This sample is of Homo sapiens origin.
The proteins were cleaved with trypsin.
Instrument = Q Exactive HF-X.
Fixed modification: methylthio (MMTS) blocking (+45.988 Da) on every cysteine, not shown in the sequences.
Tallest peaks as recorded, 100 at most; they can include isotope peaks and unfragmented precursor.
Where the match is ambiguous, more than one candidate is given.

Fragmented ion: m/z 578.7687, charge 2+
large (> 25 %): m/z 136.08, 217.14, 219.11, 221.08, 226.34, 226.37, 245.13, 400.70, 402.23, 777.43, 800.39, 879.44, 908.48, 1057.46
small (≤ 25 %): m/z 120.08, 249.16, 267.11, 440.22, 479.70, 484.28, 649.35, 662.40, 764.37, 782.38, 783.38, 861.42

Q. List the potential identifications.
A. VCMDFNIIR (0.99)

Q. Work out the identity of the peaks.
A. 221.08 = a2, 908.48 = y7, 1057.46 = y8, 777.43 = y6, 662.40 = y5, 120.08 = F immonium

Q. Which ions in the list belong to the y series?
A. y5, y6, y7 and y8.